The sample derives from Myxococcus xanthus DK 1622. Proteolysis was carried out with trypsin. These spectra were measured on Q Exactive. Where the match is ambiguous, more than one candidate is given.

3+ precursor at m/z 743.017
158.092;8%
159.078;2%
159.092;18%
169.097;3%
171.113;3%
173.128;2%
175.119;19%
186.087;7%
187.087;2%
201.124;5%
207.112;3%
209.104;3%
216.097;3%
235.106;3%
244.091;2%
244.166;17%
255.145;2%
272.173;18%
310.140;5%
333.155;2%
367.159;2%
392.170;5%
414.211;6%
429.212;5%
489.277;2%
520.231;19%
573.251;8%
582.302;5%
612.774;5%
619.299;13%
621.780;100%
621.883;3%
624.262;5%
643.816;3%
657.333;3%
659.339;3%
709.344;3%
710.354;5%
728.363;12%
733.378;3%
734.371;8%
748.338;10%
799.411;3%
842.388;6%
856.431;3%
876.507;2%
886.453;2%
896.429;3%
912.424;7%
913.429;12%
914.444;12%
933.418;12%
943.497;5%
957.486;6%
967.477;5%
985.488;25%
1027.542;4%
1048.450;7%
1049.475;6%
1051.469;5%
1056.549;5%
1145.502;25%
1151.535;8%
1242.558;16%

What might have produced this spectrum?
LYHSVGAWAPPDGQEVGAGC(+57.02)R
Conf.: 0.99

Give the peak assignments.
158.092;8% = y1-NH3
159.078;2% = ?
159.092;18% = Imm-W
169.097;3% = AP internal
171.113;3% = ?
173.128;2% = ?
175.119;19% = y1
186.087;7% = GQ internal
187.087;2% = ?
201.124;5% = ?
207.112;3% = ?
209.104;3% = ?
216.097;3% = ?
235.106;3% = ?
244.091;2% = ?
244.166;17% = ?
255.145;2% = ?
272.173;18% = ?
310.140;5% = PPD internal
333.155;2% = ?
367.159;2% = PPDG internal
392.170;5% = y3
414.211;6% = b3
429.212;5% = ?
489.277;2% = ?
520.231;19% = y5
573.251;8% = y11 2+
582.302;5% = b5-H2O
612.774;5% = y12-H2O 2+
619.299;13% = y6
621.780;100% = y12 2+
621.883;3% = ?
624.262;5% = PPDGQE internal
643.816;3% = ?
657.333;3% = b6
659.339;3% = ?
709.344;3% = ?
710.354;5% = b7-H2O
728.363;12% = b7
733.378;3% = ?
734.371;8% = ?
748.338;10% = y7
799.411;3% = ?
842.388;6% = ?
856.431;3% = ?
876.507;2% = ?
886.453;2% = a8
896.429;3% = b8-H2O
912.424;7% = ?
913.429;12% = ?
914.444;12% = b8
933.418;12% = y9
943.497;5% = ?
957.486;6% = ?
967.477;5% = b9-H2O
985.488;25% = b9
1027.542;4% = ?
1048.450;7% = y10
1049.475;6% = ?
1051.469;5% = ?
1056.549;5% = ?
1145.502;25% = y11
1151.535;8% = ?
1242.558;16% = y12